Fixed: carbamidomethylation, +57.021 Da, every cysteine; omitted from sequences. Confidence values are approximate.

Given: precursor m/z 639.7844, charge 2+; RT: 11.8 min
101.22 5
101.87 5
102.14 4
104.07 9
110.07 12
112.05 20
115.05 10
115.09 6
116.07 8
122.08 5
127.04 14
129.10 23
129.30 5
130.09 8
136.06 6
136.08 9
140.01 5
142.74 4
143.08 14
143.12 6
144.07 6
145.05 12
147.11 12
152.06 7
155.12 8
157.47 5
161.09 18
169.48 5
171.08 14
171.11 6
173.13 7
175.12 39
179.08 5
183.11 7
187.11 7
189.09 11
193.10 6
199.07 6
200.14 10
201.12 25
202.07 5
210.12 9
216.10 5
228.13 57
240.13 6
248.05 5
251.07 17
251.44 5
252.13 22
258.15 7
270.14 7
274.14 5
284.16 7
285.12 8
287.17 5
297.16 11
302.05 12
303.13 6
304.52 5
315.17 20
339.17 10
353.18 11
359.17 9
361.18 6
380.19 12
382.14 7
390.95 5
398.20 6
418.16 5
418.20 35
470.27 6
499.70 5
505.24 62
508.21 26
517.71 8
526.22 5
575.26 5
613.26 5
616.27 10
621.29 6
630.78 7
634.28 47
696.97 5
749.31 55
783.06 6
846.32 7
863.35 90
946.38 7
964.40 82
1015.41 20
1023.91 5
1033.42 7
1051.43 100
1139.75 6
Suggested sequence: GGLSTNDESGGER (prob. 99%)
Precursor mass error: +4.6 ppm | Intensity explained: 63% | Stretches of unproven order: G11-E12
What each peak is: 115.05 = b2, 143.12 = int(GL-CO), 161.09 = int(ST-CO), 171.08 = int(ST-H2O), 171.11 = int(GL), 173.13 = int(LS-CO), 175.12 = y1, 183.11 = int(LS-H2O), 189.09 = int(ST), 200.14 = a3, 201.12 = int(LS), 210.12 = b3-H2O, 216.10 = int(TN), 228.13 = b3, 240.13 = int(GLS-H2O), 258.15 = int(GLS), 285.12 = int(STN-H2O), 287.17 = a4, 297.16 = b4-H2O, 303.13 = int(STN), 315.17 = b4, 361.18 = y3, 398.20 = b5-H2O, 418.16 = int(STND), 418.20 = y4, 505.24 = y5, 526.22 = y10++, 616.27 = y6-H2O, 630.78 = precursor-H2O++, 634.28 = y6, 749.31 = y7, 846.32 = y8-NH3, 863.35 = y8, 946.38 = y9-H2O, 964.40 = y9, 1033.42 = y10-H2O, 1051.43 = y10

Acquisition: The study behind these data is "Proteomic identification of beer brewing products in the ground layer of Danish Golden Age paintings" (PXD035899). Recorded for this sample: material: painting ground layer (canvas). enzyme=trypsin. The instrument was Q Exactive HF, and the fragmentation method was HCD.